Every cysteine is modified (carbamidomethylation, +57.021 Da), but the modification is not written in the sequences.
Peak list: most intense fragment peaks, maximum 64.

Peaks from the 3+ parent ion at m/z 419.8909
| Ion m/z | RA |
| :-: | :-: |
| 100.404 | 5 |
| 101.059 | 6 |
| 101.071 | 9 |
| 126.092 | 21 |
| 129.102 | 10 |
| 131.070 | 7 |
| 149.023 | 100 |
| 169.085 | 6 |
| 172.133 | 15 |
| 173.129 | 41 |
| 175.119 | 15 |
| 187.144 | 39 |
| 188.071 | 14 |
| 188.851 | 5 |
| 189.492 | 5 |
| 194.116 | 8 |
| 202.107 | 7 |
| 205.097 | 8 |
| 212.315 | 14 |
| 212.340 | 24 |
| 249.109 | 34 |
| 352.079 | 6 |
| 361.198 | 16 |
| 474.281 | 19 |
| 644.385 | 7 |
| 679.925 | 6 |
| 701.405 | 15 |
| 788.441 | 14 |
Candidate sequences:
#1 TVDGPSGK[Acetyl]LWR (confidence 0.99)
PTMs: acetylation on K8
Formula: C56H88N16O17
Calculated mass: 1256.6513 Da
Explained intensity: 31%
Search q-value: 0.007
Protein match: Glyceraldehyde-3-phosphate dehydrogenase (GAPDH, P04406)
Neutral mass: 1256.651 Da
Stretches of unproven order: T1-P5
Peak identities: 173.129 = a2+, 126.092 = imm K(ac)-NH3, 474.281 = y3+, 361.198 = y2+, 701.405 = y5+, 175.119 = y1+, 788.441 = y6+, 644.385 = y4+

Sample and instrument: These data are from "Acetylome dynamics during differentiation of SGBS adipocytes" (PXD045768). The analysed material came from Homo sapiens. Sample details: strain: SGBS; material: differentiating adipocytes (cells); treatment: adipogenic differentiation; extract: acetyl-lysine immunoaffinity enriched peptides. Enzyme used for proteolysis: trypsin. Spectra from Q Exactive HF.